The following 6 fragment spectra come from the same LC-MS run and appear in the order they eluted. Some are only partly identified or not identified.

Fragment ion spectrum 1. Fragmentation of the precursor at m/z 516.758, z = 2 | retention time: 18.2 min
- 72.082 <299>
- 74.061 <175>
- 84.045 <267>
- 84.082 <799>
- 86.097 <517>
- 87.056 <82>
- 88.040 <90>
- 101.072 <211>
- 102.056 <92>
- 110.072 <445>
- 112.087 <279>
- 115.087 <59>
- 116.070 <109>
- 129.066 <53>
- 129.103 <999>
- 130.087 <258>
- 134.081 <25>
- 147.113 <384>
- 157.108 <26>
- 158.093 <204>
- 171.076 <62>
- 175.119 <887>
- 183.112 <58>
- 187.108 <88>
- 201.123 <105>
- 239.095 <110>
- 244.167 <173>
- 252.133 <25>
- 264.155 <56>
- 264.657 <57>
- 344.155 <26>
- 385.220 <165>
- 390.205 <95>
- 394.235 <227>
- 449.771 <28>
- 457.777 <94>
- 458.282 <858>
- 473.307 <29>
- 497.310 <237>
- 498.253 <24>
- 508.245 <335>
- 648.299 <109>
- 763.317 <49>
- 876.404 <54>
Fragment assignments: 175.119: y1, 390.205: y4, 648.299: y6, 763.317: y7, 876.404: y8, 385.220: b3, 157.108: y1-H2O, 158.093: y1-NH3, 508.245: p-NH3++, 84.045: immonium E-H2O, 86.097: immonium L/I, 88.040: immonium D, 102.056: immonium E, 112.087: immonium R-NH3
Best hit: RIDEESGAR [highly likely, 85%]

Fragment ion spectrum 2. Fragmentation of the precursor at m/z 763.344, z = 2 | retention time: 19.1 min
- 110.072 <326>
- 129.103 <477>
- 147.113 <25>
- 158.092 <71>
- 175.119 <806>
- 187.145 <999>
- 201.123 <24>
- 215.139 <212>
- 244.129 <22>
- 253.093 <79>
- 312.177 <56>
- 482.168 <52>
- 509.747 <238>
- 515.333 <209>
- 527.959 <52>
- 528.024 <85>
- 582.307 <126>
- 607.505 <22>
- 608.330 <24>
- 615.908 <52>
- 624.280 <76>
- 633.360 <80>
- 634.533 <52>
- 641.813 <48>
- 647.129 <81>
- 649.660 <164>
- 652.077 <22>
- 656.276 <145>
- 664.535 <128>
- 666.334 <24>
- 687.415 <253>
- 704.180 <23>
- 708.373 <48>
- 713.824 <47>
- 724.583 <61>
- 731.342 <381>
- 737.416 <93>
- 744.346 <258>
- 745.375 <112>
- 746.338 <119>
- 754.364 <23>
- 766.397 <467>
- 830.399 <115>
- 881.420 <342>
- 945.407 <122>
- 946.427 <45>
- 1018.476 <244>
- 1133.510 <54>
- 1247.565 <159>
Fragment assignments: 175.119: y1, 312.177: y2, 830.399: y7, 945.407: y8, 656.276: y11++, 215.139: b2, 158.092: y1-NH3, 608.330: y5-CH4SO, 766.397: y7-CH4SO, 881.420: y8-CH4SO, 1018.476: y9-CH4SO, 1133.510: y10-CH4SO, 624.280: y11-CH4SO++, 187.145: a2, 731.342: p-CH4SO++, 110.072: immonium H
Best hit: TINDHDGTM[+15.9949]NVHR [about even, 60%]

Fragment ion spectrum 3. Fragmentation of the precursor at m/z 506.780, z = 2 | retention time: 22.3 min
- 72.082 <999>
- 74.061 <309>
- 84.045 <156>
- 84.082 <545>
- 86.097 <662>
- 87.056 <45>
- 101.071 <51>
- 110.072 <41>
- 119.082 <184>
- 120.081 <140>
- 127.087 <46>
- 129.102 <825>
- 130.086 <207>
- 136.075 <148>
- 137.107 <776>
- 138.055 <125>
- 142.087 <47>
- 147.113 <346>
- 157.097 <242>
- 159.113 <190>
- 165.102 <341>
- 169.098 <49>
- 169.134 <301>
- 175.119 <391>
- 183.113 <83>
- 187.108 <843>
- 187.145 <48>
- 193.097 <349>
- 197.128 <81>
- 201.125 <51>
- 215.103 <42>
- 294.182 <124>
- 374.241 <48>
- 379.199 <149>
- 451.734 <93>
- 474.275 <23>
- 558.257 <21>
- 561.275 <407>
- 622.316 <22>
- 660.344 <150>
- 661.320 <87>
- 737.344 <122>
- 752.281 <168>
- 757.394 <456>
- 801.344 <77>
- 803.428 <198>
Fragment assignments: 175.119: y1, 561.275: y5, 660.344: y6, 757.394: y7, 379.199: y7++, 157.097: b2, 129.102: a2, 72.082: immonium V, 84.045: immonium Q-NH3, 87.056: immonium N, 101.071: immonium Q
Best hit: GVVPVGQSNR [highly likely, 85%]

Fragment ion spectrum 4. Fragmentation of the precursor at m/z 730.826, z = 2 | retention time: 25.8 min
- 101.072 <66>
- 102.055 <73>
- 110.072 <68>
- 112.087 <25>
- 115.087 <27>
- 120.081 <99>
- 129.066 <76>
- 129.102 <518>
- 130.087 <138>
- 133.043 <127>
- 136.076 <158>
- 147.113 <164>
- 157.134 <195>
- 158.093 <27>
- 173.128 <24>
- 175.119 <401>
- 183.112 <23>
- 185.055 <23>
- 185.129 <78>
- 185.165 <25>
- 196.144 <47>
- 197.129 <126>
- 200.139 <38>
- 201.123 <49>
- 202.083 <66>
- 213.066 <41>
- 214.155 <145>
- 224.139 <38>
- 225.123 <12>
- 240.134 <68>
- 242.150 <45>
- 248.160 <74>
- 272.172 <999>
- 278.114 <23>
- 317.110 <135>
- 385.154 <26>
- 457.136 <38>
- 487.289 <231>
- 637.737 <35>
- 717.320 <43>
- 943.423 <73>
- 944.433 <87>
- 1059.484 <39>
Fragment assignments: 175.119: y1, 272.172: y2, 717.320: y6, 944.433: y9, 1059.484: y10, 242.150: b2, 158.093: y1-NH3, 224.139: b2-H2O, 225.123: b2-NH3, 385.154: b3-NH3, 101.072: a1, 214.155: a2, 112.087: immonium R-NH3, 133.043: immonium C(cam)
Best hit: QLC[+57.0215]DGGLTNDDPR [highly likely, 90%]

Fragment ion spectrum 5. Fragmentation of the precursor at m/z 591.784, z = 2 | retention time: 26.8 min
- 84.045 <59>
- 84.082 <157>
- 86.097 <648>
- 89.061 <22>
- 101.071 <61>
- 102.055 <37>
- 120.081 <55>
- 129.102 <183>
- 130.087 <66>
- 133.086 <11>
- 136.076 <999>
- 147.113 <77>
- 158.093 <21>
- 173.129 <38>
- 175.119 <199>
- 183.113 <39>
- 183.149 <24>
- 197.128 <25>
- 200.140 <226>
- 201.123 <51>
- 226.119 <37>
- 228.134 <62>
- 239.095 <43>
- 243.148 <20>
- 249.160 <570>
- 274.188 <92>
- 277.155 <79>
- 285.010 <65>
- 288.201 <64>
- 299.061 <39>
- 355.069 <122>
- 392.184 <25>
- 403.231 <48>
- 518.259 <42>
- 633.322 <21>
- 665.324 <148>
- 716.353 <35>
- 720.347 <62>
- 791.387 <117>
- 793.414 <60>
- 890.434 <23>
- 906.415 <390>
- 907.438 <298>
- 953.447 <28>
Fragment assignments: 175.119: y1, 288.201: y2, 633.322: y5, 720.347: y6, 791.387: y7, 906.415: y8, 277.155: b2, 392.184: b3, 158.093: y1-NH3, 249.160: a2, 84.045: immonium E-H2O, 86.097: immonium L/I, 102.055: immonium E, 136.076: immonium Y
Best hit: YIDASSEELR [highly likely, 85%]

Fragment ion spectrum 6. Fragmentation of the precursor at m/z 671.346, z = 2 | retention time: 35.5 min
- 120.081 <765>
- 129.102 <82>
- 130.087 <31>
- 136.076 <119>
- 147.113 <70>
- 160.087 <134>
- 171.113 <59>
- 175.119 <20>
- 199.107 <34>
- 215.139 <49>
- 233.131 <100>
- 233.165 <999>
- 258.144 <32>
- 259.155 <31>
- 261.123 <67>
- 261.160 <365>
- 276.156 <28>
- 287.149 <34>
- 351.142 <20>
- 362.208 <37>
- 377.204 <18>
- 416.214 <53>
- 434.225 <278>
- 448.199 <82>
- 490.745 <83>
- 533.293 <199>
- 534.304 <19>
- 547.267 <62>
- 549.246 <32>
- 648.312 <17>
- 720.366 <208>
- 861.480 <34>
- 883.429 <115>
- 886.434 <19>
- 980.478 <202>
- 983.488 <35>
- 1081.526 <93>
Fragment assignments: -
Best hit: no confident match

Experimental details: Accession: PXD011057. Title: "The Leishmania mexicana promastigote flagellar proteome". Species: Leishmania mexicana MHOM/GT/2001/U1103. The peptides come from proteins digested with trypsin. MS/MS acquired on Q Exactive.